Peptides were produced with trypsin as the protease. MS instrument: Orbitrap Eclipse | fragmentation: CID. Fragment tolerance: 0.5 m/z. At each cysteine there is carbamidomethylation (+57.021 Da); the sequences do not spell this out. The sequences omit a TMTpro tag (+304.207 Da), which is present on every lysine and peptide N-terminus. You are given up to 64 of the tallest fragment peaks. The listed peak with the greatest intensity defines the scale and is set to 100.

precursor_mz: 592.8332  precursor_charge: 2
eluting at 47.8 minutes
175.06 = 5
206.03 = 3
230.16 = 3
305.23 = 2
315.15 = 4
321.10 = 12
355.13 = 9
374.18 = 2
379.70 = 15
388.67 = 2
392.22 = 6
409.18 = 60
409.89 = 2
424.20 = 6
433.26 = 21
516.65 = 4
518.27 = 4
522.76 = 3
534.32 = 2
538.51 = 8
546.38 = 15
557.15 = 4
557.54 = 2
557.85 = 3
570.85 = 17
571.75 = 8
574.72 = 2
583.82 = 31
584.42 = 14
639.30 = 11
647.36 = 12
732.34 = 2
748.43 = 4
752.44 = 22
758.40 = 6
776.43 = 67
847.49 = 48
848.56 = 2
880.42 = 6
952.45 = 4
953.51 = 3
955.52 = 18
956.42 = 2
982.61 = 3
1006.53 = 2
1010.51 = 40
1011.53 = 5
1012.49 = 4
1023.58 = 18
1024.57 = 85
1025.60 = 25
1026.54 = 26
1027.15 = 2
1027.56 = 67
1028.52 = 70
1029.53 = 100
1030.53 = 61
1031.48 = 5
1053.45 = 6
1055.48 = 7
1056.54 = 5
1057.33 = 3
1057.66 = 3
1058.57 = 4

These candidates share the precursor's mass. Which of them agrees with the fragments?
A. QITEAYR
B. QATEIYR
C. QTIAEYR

A
Totals of matched b and y ions: 11 for A, 5 for B and 8 for C.

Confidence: 0.99
Interpreted peaks: y1 = 175.06, y3 = 409.18, y5 = 639.30, y6 = 752.44, b1 = 433.26, b2 = 546.38, b3 = 647.36, b4 = 776.43, b5 = 847.49, b6 = 1010.51, y2-NH3 = 321.10, y3-NH3 = 392.22, b4-H2O = 758.40, a2 = 518.27, a4 = 748.43, parent-H2O^2 = 583.82, b5 13C = 848.56, b6 13C = 1011.53